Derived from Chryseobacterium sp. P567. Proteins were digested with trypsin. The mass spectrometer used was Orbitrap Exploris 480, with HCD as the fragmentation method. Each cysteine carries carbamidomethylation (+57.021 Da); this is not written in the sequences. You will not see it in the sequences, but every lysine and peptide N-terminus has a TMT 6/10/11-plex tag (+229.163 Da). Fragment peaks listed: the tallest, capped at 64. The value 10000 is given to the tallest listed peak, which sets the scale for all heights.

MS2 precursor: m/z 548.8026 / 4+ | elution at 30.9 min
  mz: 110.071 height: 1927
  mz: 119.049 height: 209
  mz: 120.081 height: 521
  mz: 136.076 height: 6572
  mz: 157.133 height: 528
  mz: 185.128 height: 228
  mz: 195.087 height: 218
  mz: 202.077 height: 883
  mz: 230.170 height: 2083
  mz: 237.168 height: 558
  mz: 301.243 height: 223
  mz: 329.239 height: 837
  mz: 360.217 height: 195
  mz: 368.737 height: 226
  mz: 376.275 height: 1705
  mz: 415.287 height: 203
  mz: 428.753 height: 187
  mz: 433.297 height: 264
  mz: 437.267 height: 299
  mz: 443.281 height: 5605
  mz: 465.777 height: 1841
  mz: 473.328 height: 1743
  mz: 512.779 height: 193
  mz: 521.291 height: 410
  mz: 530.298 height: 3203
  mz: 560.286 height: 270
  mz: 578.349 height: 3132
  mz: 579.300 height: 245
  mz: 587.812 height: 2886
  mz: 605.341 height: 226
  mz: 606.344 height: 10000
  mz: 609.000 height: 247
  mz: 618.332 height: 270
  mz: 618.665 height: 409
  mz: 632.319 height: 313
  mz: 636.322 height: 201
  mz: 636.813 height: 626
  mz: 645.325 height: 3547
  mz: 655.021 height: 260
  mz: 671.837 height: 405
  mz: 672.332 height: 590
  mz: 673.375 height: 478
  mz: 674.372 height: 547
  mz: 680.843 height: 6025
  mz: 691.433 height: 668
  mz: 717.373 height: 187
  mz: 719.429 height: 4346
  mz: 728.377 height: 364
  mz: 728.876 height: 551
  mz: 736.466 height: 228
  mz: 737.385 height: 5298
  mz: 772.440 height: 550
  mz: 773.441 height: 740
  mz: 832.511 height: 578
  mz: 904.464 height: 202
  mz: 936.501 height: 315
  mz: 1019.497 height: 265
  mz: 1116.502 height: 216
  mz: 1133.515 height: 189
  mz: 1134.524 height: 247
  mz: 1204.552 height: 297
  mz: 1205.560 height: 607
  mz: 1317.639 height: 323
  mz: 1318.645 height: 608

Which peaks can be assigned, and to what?
376.275 y1
736.466 y4
368.737 y4^2+
437.267 y5^2+
465.777 y6^2+
530.298 y7^2+
587.812 y8^2+
645.325 y9^2+
680.843 y10^2+
737.385 y11^2+
329.239 b1
443.281 b2
606.344 b3
719.429 b4
832.511 b5
428.753 y5-17^2+
521.291 y7-18^2+
579.300 y8-17^2+
636.322 y9-18^2+
636.813 y9-17^2+
671.837 y10-18^2+
672.332 y10-17^2+
728.377 y11-18^2+
301.243 a1
415.287 a2
578.349 a3
691.433 a4
157.133 int(LA-28)
185.128 int(LA)
195.087 int(GH)
110.071 immonium H
120.081 immonium F
136.076 immonium Y
230.170 cleaved tag
728.876 y11-18^2+ isotope

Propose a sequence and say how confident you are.
VNYILADDEGHGFRK
Confidence in the match: almost certain

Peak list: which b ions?
b1, b2, b3, b4 and b5.

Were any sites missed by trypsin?
1, C-terminal to R14.

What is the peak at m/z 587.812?
Assignment for m/z 587.812: y8^2+, i.e. the last 8 residues (DEGHGFRK), charge 2+.